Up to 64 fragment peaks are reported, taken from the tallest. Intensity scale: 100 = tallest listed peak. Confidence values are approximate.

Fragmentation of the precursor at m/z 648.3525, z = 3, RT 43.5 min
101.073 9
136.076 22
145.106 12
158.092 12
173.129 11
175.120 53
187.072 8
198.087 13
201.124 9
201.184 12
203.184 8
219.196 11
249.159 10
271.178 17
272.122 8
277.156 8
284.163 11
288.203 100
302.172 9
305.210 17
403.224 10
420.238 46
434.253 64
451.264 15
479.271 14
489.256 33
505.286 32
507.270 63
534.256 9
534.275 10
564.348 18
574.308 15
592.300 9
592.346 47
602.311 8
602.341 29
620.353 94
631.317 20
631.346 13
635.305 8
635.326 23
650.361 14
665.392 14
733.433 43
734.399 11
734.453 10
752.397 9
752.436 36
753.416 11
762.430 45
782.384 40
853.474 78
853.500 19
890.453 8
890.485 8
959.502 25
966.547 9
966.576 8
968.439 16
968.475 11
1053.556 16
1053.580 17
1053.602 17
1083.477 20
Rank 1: (itraq8)-EASGLQSLTSTLYLR
Confidence in the match: 0.90
Mods: an iTRAQ 8-plex tag on the N-terminus; Theoretical neutral mass: 1942.0678 Da; Precursor mass error: -16.5 ppm; Bonds covered: 12 of 14; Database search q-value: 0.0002; Protein: Ig-like domain-containing protein (BCAM, A0ABI7Y6U1)
Peak labels: 136.08 is immonium Y, 158.09 is y1-NH3, 173.13 is internal SL-CO, 175.12 is y1, 201.12 is internal SL, 249.16 is internal LY-CO, 271.18 is y2-NH3, 277.16 is internal LY, 288.20 is y2, 302.17 is internal SLT, 305.21 is cleaved tag, 434.25 is b1, 451.26 is y3, 505.29 is b2, 564.35 is y4, 574.31 is b3-H2O, 631.35 is b4-H2O, 665.39 is y5, 752.44 is y6, 762.43 is b5, 853.47 is y7, 890.49 is b6, 959.50 is b7-H2O, 966.58 is y8, 1053.60 is y9

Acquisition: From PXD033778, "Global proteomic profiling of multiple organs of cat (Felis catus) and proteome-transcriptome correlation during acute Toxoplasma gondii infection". Species: Felis catus. The sample: time: 7 days post-infection. Protease: trypsin. Which instrument? TripleTOF 5600.